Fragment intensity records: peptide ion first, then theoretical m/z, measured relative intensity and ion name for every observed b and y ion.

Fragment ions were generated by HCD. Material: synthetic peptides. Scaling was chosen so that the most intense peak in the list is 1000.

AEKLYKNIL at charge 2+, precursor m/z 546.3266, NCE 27
132.102;155 <y1>
201.087;352 <b2>
245.186;183 <y2>
329.182;155 <b3>
359.229;56 <y3>
424.237;366 <b7(2+)>
442.266;465 <b4>
446.287;1000 <y7(2+)>
480.779;930 <b8(2+)>
487.324;225 <y4>
510.808;155 <y8(2+)>
605.329;282 <b5>
650.387;366 <y5>
733.424;155 <b6>
763.471;296 <y6>
847.467;141 <b7>
891.566;197 <y7>
960.551;85 <b8>

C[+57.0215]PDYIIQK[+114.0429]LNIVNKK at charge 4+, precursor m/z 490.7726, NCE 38
147.113;270 <y1>
258.091;120 <b2>
275.208;190 <y2>
301.205;30 <y5(2+)>
373.118;870 <b3>
389.251;420 <y3>
488.319;410 <y4>
535.838;150 <y8(2+)>
536.181;1000 <b4>
599.867;70 <y9(2+)>
601.403;130 <y5>
649.265;480 <b5>
656.409;40 <y10(2+)>
715.446;280 <y6>
762.349;80 <b6>
828.530;200 <y7>
890.408;40 <b7>
1070.668;80 <y8>

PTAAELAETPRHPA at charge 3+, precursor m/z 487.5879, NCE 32
187.108;1000 <y2>
199.108;290 <b2>
270.145;90 <b3>
289.164;50 <y5(2+)>
339.688;70 <y6(2+)>
341.182;110 <b4>
439.728;110 <y8(2+)>
496.270;160 <y9(2+)>
560.791;150 <y10(2+)>
569.299;90 <b11(2+)>
577.320;560 <y5>
583.309;140 <b6>
596.309;180 <y11(2+)>
631.828;340 <y12(2+)>
654.346;120 <b7>
678.368;390 <y6>
682.352;210 <y13(2+)>
807.411;440 <y7>
878.448;540 <y8>
991.532;200 <y9>
1120.575;70 <y10>
1191.612;40 <y11>

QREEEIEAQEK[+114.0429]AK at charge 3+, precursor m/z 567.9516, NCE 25
147.113;110 <y1>
218.150;140 <y2>
272.130;10 <b4(2+)>
285.167;20 <b2>
295.169;10 <y4(2+)>
336.651;190 <b5(2+)>
359.198;150 <y5(2+)>
393.193;260 <b6(2+)>
394.717;400 <y6(2+)>
414.210;20 <b3>
457.714;860 <b7(2+)>
459.238;200 <y7(2+)>
460.288;370 <y3>
493.233;370 <b8(2+)>
515.780;110 <y8(2+)>
543.252;110 <b4>
557.262;160 <b9(2+)>
580.301;10 <y9(2+)>
589.330;770 <y4>
621.784;110 <b10(2+)>
672.295;1000 <b5>
717.389;670 <y5>
742.852;100 <b11(2+)>
778.371;130 <b12(2+)>
785.379;660 <b6>
788.426;810 <y6>
914.421;460 <b7>
917.469;410 <y7>
985.458;180 <b8>
1030.553;20 <y8>
1113.517;30 <b9>
1242.560;20 <b10>

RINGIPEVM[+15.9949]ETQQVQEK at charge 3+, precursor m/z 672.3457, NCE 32
147.113;210 <y1>
276.155;90 <y2>
404.214;130 <y3>
441.257;180 <b4>
503.282;190 <y4>
554.341;1000 <b5>
631.341;90 <y5>
731.348;90 <y12(2+)>
756.877;40 <b13(2+)>
759.400;130 <y6>
780.436;740 <b7>
806.412;100 <b14(2+)>
860.447;250 <y7>
879.505;320 <b8>
989.490;240 <y8>
1136.525;130 <y9>
1155.583;40 <b10>

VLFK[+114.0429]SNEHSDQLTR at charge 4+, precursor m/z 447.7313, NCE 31
175.119;120 <y1>
195.129;10 <y3(2+)>
213.160;280 <b2>
276.167;360 <y2>
360.228;20 <b3>
389.251;220 <y3>
428.717;160 <y7(2+)>
476.899;30 <y11(3+)>
493.239;80 <y8(2+)>
517.309;200 <y4>
525.922;580 <y12(3+)>
538.602;20 <b13(3+)>
550.260;100 <y9(2+)>
563.617;100 <y13(3+)>
593.776;1000 <y10(2+)>
632.336;150 <y5>
636.304;20 <b10(2+)>
714.845;420 <y11(2+)>
719.368;470 <y6>
788.379;150 <y12(2+)>
856.427;150 <y7>
985.470;30 <y8>
1099.513;10 <y9>
1186.545;40 <y10>

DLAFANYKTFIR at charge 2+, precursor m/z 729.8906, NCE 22
175.119;240 <y1>
229.118;340 <b2>
288.203;160 <y2>
300.155;840 <b3>
435.271;200 <y3>
447.224;350 <b4>
471.264;40 <y7(2+)>
506.782;90 <y8(2+)>
518.261;440 <b5>
536.319;400 <y4>
580.317;870 <y9(2+)>
615.835;780 <y10(2+)>
672.377;220 <y11(2+)>
923.462;180 <b8>
941.520;910 <y7>
1012.557;1000 <y8>
1024.510;80 <b9>
1159.626;450 <y9>
1171.578;60 <b10>
1230.663;190 <y10>
1284.662;150 <b11>

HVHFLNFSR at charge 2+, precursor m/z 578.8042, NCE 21
237.135;660 <b2>
374.194;40 <b3>
409.219;20 <y3>
460.741;210 <y7(2+)>
510.275;180 <y8(2+)>
521.262;20 <b4>
523.262;40 <y4>
634.346;20 <b5>
636.346;50 <y5>
783.415;140 <y6>
920.474;1000 <y7>
982.489;20 <b8>
1019.542;50 <y8>

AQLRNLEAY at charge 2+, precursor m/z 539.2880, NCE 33
182.081;790 <y1>
200.103;150 <b2>
253.118;330 <y2>
313.187;20 <b3>
348.711;40 <b6(2+)>
413.233;40 <b7(2+)>
469.288;40 <b4>
583.331;110 <b5>
696.415;210 <b6>
765.389;70 <y6>
825.458;1000 <b7>
878.473;210 <y7>
896.495;430 <b8>

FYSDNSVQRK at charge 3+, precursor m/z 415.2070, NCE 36
147.113;110 <y1>
265.674;50 <y4(2+)>
303.214;280 <y2>
309.190;160 <y5(2+)>
311.139;80 <b2>
366.212;320 <y6(2+)>
398.171;20 <b3>
423.725;130 <y7(2+)>
431.272;1000 <y3>
467.241;290 <y8(2+)>
530.341;760 <y4>
548.773;60 <y9(2+)>
617.373;990 <y5>
731.416;740 <y6>
846.443;370 <y7>
933.475;490 <y8>

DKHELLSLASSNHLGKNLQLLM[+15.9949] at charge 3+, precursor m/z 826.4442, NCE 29
166.053;1000 <y1>
244.129;231 <b2>
279.137;961 <y2>
381.188;192 <b3>
392.221;269 <y3>
504.280;77 <b9(2+)>
510.231;308 <b4>
520.280;77 <y4>
591.837;77 <y10(2+)>
623.315;269 <b5>
648.858;38 <y11(2+)>
716.863;269 <b13(2+)>
735.890;38 <y13(2+)>
736.399;346 <b6>
773.405;231 <b14(2+)>
801.915;77 <b15(2+)>
823.431;77 <b7>
827.951;38 <y15(2+)>
865.963;77 <b16(2+)>
871.467;192 <y16(2+)>
922.984;115 <b17(2+)>
928.009;192 <y17(2+)>
932.523;231 <y8>
936.515;77 <b8>
979.526;154 <b18(2+)>
984.551;154 <y18(2+)>
1007.552;77 <b9>
1043.556;308 <b19(2+)>
1045.607;115 <y9>
1049.072;231 <y19(2+)>
1094.584;38 <b10>
1100.098;346 <b20(2+)>
1117.602;154 <y20(2+)>
1156.640;154 <b21(2+)>

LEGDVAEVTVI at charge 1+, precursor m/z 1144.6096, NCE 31
231.170;60 <y2>
243.134;380 <b2>
300.155;890 <b3>
415.182;870 <b4>
514.251;500 <b5>
585.288;590 <b6>
714.330;1000 <b7>
813.399;300 <b8>
914.447;180 <b9>
1013.515;60 <b10>

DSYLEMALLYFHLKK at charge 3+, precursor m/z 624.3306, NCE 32
147.113;270 <y1>
203.066;290 <b2>
275.208;180 <y2>
366.130;210 <b3>
388.292;110 <y3>
418.245;30 <y6(2+)>
474.787;130 <y7(2+)>
479.214;30 <b4>
525.351;260 <y4>
531.329;200 <y8(2+)>
566.847;350 <y9(2+)>
608.256;60 <b5>
632.368;620 <y10(2+)>
672.419;430 <y5>
696.889;1000 <y11(2+)>
753.431;980 <y12(2+)>
834.963;420 <y13(2+)>
835.482;910 <y6>
948.567;890 <y7>
1061.651;510 <y8>
1132.688;480 <y9>
1263.728;270 <y10>
1392.771;140 <y11>